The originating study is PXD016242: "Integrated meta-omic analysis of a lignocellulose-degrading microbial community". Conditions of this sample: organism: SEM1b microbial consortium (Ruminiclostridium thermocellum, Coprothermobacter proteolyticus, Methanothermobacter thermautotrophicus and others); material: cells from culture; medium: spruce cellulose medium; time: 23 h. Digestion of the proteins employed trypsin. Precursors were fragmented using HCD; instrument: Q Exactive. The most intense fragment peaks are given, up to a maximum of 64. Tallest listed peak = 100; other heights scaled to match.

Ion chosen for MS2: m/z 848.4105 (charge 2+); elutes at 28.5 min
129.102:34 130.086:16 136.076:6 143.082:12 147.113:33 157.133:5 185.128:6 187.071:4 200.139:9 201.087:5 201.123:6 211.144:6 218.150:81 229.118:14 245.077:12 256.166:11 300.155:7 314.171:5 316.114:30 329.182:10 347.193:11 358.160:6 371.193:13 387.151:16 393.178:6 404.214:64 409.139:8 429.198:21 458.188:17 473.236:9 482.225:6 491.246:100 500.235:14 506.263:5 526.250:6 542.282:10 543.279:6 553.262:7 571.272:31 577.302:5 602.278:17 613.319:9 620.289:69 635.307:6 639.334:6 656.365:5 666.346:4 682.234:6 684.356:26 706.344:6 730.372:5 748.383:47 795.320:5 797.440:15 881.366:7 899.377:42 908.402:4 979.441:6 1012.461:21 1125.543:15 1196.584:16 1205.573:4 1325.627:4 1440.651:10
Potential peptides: {"AAIDEALLC(+47.98)KESGEAK": 0.90}
Elemental formula: C69H118N18O29S
Calculated monoisotopic mass: 1694.8033 Da
Mass error: +1.9 ppm
Matched intensity: 89%
Bond coverage: 14 of 15
Source protein: Tryptophan synthase beta chain (trpB, A3DER4)
Peak annotations: {"y1": 147.113, "y2": 218.150, "y3": 347.193, "y4": 404.214, "y5": 491.246, "y6": 620.289, "y7": 748.383, "y8": 899.377, "y9": 1012.461, "y10": 1125.543, "y11": 1196.584, "y12": 1325.627, "y13": 1440.651, "b2": 143.082, "b3": 256.166, "b4": 371.193, "b5": 500.235, "b6": 571.272, "b7": 684.356, "b8": 797.440, "b11": 1205.573, "y1-H2O": 129.102, "y1-NH3": 130.086, "y2-H2O": 200.139, "y2-NH3": 201.123, "y3-H2O": 329.182, "y5-H2O": 473.236, "y6-H2O": 602.278, "y7-H2O": 730.372, "y8-H2O": 881.366, "b5-H2O": 482.225, "b6-H2O": 553.262, "b7-H2O": 666.346, "a6": 543.279, "a7": 656.365, "int AI-CO": 157.133, "int AI": 185.128, "int GE": 187.071, "int EA": 201.087, "int ID": 229.118, "int DE": 245.077, "int AID": 300.155, "int EAL": 314.171, "int DEA": 316.114, "int IDE": 358.160, "int LC(+47.98)K": 393.178, "int C(+47.98)KE": 409.139, "int AIDE": 429.198, "int LLC(+47.98)K": 506.263}